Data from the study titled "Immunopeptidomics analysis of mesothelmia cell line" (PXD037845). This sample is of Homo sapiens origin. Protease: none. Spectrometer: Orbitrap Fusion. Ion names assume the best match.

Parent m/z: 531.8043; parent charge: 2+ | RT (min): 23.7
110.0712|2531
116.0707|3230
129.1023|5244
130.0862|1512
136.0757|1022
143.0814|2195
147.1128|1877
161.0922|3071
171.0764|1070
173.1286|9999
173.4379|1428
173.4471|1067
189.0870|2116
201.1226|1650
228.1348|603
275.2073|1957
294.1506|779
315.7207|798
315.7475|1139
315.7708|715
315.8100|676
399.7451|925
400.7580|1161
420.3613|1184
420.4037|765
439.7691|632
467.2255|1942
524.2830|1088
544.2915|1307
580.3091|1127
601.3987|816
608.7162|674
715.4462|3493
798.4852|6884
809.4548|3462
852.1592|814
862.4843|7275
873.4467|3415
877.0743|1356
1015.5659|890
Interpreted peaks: 173.13 a2 | 862.48 y7 | 798.49 y7-64 | 129.10 y1-18 | 715.45 y6 | 275.21 y2 | 147.11 y1 | 201.12 b2 | 130.09 y1-17 | 601.40 y5
Proposed peptides:
* SIM[+15.9949]NLNVKK, secure, 99%
Elemental formula: C45H83N13O14S
Cleavages seen: 5 of 8
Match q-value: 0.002
Species: Homo sapiens
Order not fixed by the main ion series: S1-I2, L5-V7